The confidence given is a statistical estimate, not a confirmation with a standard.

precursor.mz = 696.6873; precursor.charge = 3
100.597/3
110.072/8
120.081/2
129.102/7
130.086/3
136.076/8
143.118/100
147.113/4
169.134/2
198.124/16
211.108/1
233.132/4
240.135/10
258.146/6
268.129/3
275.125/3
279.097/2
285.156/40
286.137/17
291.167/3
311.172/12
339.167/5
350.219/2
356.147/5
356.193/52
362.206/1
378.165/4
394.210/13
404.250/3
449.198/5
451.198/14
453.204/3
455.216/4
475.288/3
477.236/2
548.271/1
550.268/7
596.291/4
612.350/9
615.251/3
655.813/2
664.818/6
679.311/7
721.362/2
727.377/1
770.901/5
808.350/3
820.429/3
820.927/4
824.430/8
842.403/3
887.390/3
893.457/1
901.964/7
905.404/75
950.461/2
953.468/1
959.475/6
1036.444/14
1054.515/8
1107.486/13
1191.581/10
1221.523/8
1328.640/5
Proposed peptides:
1) [Carbamidomethyl]-IDYVVIHHTEPDHAGSLK (prob. 70%)
Measured neutral mass: 2087.040 Da
Peak assignments: 147.113 (y_1 +K); 404.250 (y_4 +GSL); 475.288 (y_5 +A); 612.350 (y_6 +H); 727.377 (y_7 +D); 824.430 (y_8 +P); 953.468 (y_9 +E); 477.236 (y_9^2); 1054.515 (y_10 +T); 1191.581 (y_11 +H); 596.291 (y_11^2); 1328.640 (y_12 +H); 664.818 (y_12^2); 721.362 (y_13^2 +I); 770.901 (y_14^2 +V); 820.429 (y_15^2 +V); 901.964 (y_16^2 +Y); 959.475 (y_17^2 +D); 286.137 (b_2 +[Carbamidomethyl]-ID); 449.198 (b_3 +Y); 548.271 (b_4 +V); 129.102 (y_1-H2O); 130.086 (y_1-NH3); 655.813 (y_12-H2O^2); 893.457 (y_16-NH3^2); 950.461 (y_17-H2O^2); 268.129 (b_2-H2O); 143.118 (a_1); 258.146 (a_2); 275.125 (internal HH); 279.097 (internal DY); 350.219 (internal VIH); 362.206 (internal YVV); 378.165 (internal DYV); 110.072 (imm. H); 136.076 (imm. Y); 820.927 (y_15^2 isotope)

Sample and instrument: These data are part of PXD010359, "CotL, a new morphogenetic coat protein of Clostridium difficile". Taxon: Clostridioides difficile 630. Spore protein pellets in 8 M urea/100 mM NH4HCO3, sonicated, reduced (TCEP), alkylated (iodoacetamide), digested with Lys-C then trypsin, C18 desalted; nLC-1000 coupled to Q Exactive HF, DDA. Sample conditions: strain: 630; material: spores; extract: total spore proteins, urea 8 M. The peptides come from proteins digested with trypsin. Spectra were recorded on Q Exactive HF using HCD fragmentation.